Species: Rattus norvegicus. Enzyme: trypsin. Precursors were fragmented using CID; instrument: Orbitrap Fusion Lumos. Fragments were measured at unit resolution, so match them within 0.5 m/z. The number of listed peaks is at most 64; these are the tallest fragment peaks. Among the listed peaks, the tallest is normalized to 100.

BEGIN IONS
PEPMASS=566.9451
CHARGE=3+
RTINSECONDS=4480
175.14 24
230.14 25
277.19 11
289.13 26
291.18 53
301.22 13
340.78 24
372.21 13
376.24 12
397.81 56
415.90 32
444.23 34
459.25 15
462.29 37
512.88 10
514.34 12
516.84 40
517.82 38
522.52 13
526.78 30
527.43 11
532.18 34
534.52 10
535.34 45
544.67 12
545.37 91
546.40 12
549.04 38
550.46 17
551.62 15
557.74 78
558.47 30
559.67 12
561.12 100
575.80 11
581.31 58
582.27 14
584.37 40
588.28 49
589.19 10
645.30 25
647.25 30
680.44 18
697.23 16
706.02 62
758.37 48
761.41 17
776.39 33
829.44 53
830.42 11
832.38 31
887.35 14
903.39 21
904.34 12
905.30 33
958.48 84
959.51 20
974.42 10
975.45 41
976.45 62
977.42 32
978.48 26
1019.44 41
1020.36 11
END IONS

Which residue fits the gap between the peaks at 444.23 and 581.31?
The gap is 137.08, which matches histidine (H), residue mass 137.06.

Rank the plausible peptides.
1. (+229.16)-TLHVNEEDQDGGR	very strong

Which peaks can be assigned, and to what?
175.14: y1 | 289.13: y3 | 291.18: b3^2 | 340.78: b4^2 | 397.81: b5^2 | 444.23: b2 | 462.29: b6^2 | 526.78: b7^2 | 532.18: y5 | 561.12: precursor-H2O^3 | 581.31: b3 | 582.27: b3 M+1 | 584.37: b8^2 | 647.25: y6 | 680.44: b4 | 706.02: b10^2 | 776.39: y7 or b5-H2O | 887.35: y8-H2O | 905.30: y8 | 1019.44: y9 | 1020.36: y9 M+1

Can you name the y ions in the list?
y1, y3, y5, y6, y8 and y9.

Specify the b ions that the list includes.
b2, b3, b4, b5, b6, b7, b8 and b10.

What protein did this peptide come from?
ATP-binding cassette sub-family B member 6 (Abcb6, O70595), residues 215 to 227.

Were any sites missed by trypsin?
No, none.